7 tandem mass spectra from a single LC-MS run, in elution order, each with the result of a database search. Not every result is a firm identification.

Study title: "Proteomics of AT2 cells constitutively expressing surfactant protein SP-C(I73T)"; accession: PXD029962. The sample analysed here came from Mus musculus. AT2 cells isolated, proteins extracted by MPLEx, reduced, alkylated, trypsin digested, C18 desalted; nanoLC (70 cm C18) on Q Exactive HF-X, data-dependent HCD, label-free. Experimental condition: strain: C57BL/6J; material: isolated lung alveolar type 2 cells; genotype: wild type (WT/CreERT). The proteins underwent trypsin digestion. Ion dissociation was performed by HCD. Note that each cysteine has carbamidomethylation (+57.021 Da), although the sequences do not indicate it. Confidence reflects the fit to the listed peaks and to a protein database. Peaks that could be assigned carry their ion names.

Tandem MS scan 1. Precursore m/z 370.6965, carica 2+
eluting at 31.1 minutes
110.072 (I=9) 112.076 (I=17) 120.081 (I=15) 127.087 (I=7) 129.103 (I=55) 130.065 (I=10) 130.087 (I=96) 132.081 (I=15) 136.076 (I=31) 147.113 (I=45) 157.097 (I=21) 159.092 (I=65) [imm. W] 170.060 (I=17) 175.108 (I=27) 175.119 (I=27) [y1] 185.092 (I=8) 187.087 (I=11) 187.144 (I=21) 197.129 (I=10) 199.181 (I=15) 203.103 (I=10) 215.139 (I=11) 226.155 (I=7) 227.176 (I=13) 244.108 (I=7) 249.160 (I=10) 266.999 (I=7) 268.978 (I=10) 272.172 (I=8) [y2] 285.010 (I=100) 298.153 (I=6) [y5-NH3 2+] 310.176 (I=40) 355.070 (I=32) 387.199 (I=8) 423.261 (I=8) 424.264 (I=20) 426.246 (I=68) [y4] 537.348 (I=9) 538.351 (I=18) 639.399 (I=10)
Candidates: {"AGWGPPR": "fairly high"}
Modified residues: none
Elemental formula: C34H49N11O8
Residues whose order the peaks leave open: A1-W3, G4-P5

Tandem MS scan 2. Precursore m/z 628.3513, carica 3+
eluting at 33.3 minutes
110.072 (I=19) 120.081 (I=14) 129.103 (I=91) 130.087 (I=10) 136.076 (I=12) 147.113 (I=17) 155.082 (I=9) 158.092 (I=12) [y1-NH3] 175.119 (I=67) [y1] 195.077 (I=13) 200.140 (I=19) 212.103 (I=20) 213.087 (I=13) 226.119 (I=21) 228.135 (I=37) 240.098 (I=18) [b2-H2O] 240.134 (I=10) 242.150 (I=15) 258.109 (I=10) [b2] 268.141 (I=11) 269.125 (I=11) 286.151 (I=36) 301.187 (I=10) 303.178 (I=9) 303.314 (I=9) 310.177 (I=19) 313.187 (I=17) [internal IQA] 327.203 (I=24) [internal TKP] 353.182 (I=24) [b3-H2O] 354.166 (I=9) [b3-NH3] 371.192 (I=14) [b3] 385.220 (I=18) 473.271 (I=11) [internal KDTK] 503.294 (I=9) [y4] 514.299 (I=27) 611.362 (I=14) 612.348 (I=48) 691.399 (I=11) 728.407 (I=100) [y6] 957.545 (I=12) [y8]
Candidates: {"QEIQALKDTKPQVQTR": "fairly high"}
Modified residues: none
Elemental formula: C80H139N25O27
Source protein: Periplakin (Ppl, Q9R269)
Organism: Mus musculus
Residues whose order the peaks leave open: Q1-E2, Q4-D8, T9-K10, P11-Q12, V13-T15

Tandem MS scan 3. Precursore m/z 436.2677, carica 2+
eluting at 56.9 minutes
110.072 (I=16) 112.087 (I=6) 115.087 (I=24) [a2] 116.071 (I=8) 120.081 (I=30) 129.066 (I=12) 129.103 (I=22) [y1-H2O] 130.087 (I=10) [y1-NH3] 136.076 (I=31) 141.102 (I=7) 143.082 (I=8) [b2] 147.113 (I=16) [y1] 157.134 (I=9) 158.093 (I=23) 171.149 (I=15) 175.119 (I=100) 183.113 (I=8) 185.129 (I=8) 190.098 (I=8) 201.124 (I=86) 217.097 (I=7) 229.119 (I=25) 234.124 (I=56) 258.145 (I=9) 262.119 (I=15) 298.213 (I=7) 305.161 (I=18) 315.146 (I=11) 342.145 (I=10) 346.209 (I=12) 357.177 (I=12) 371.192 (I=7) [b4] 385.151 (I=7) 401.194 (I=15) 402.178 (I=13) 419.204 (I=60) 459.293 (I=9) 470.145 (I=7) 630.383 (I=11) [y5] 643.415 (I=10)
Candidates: {"AAVEQLLK": "medium", "DLAIIAQK": "very low", "LQELIQK": "very low"}
Different peptides fit this precursor.

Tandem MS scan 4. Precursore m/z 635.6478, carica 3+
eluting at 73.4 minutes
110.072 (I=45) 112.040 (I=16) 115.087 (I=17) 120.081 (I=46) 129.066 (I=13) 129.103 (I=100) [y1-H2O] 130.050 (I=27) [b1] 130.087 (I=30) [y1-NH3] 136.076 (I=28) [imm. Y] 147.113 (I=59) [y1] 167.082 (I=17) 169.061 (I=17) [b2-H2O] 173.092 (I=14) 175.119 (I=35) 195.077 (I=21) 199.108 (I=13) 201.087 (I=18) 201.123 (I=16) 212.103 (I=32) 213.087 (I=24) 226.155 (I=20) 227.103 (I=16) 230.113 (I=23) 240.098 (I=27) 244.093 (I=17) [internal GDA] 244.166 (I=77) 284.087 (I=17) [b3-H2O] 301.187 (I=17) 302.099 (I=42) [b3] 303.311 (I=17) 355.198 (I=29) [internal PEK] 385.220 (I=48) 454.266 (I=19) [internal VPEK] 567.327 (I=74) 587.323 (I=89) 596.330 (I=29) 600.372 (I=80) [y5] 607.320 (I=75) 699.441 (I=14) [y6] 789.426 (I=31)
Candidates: {"[+42.0106]-SGDAAAEQAAEYVPEKVK": "fairly high"}
Modified residues: acetylation on the N-terminus
Elemental formula: C82H129N21O31
Source protein: Cleavage stimulation factor subunit 3 (Cstf3, Q99LI7)
Organism: Mus musculus
Residues whose order the peaks leave open: G2-D3, A4-Y12, P14-V17

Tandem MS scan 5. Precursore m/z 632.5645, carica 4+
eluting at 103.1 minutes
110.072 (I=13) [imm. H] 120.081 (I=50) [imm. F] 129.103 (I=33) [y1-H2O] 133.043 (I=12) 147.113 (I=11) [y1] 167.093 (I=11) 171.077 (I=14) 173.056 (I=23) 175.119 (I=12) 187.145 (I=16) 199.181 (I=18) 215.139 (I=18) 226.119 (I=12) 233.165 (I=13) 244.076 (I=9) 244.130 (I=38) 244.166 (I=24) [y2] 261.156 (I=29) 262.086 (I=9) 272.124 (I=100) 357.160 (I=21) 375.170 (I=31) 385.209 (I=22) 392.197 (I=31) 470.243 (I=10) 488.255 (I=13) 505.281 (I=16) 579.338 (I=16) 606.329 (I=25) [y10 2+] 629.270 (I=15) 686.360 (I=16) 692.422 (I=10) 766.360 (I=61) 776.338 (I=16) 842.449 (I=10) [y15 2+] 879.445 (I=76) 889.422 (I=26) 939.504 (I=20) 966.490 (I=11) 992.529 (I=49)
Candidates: {"SEHVDFESAVQSPVYHTAWIPK": "low"}

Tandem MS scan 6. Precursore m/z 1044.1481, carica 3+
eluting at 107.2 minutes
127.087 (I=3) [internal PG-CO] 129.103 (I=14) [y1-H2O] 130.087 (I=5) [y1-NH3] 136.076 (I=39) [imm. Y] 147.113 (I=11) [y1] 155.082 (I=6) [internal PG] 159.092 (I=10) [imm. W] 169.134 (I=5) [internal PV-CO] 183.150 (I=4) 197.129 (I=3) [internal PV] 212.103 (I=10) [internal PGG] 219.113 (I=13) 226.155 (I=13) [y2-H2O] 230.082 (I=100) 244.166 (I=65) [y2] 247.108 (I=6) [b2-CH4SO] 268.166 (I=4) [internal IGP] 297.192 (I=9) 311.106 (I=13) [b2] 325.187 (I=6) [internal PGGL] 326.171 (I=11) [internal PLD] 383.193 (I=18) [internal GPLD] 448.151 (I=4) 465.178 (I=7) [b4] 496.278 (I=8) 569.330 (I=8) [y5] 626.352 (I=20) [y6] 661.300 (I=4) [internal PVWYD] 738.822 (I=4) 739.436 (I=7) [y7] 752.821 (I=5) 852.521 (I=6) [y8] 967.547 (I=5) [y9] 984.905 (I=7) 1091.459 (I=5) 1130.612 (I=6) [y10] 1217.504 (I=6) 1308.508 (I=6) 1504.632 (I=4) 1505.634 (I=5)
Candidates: {"YM[+15.9949]PGGLCGYDRDGCPVWYDIIGPLDPK": "fairly high"}
Modified residues: oxidation on M2
Elemental formula: C140H204N34O42S3
Source protein: SEC14-like 3 (S. cerevisiae) (Sec14l3, Q5SQ27)
Organism: Mus musculus
Residues whose order the peaks leave open: Y1-M2, P3-G4, G5-W17, P23-D25

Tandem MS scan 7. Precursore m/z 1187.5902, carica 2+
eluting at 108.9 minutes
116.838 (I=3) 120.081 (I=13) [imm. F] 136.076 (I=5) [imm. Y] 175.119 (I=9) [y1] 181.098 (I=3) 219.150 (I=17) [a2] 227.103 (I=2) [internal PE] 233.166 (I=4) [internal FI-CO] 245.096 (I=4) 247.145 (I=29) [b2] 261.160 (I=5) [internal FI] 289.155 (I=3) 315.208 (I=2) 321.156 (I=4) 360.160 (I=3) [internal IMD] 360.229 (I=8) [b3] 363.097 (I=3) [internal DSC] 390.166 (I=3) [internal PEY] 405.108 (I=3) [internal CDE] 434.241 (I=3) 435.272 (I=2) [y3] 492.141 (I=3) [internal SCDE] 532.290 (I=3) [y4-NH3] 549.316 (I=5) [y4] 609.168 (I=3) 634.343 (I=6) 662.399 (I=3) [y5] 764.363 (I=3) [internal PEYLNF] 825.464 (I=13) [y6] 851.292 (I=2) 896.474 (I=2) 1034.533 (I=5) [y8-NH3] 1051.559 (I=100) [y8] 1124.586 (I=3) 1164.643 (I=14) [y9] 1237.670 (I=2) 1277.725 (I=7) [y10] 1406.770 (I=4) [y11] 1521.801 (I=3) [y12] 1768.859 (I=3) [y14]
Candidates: {"VFIMDSCDELIPEYLNFIR": "fairly high"}
Modified residues: only the fixed ones
Elemental formula: C108H164N24O32S2
Source protein: Heat shock protein HSP 90-beta (Hsp90ab1, P11499)
Organism: Mus musculus
Residues whose order the peaks leave open: V1-F2, M4-D5, S6-C7, P12-E13, F17-I18